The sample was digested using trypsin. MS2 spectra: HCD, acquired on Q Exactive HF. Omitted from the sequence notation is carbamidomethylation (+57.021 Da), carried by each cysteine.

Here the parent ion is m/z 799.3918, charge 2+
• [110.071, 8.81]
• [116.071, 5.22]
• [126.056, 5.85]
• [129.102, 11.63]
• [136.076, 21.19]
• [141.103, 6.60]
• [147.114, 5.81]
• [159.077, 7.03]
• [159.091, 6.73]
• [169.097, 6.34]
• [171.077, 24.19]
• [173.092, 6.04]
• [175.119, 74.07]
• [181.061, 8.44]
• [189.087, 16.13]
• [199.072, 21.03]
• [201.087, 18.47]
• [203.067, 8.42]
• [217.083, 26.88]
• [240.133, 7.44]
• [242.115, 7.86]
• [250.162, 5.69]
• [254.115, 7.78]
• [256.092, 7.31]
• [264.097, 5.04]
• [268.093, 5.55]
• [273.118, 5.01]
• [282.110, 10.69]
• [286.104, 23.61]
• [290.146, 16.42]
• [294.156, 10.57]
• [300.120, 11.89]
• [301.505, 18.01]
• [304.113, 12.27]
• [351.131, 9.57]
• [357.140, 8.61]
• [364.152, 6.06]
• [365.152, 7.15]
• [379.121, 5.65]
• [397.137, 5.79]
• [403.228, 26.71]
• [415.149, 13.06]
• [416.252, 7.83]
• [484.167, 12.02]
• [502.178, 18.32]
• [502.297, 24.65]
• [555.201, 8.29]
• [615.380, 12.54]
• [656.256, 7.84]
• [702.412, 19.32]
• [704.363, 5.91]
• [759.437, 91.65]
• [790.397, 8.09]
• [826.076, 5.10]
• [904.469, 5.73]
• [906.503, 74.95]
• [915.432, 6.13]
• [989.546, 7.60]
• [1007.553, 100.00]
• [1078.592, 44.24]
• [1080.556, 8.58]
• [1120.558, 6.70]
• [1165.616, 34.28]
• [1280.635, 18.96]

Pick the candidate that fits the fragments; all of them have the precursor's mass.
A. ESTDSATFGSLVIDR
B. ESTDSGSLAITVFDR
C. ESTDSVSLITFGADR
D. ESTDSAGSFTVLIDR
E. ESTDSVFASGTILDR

A, which is ESTDSATFGSLVIDR. Matches (b and y ions) = 13 for A, 6 for B, 6 for C, 9 for D and 7 for E.

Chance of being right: 99%
Peak identities: 175.119 is y1, 290.146 is y2, 403.228 is y3, 502.297 is y4, 615.380 is y5, 702.412 is y6, 759.437 is y7, 906.503 is y8, 1007.553 is y9, 1078.592 is y10, 1165.616 is y11, 1280.635 is y12, 217.083 is b2, 273.118 is y2-17, 989.546 is y9-18, 199.072 is b2-18, 300.120 is b3-18, 415.149 is b4-18, 502.178 is b5-18, 189.087 is a2, 159.077 is internal SA, 173.092 is internal AT, 203.067 is internal DS, 286.104 is internal STD-18, 304.113 is internal STD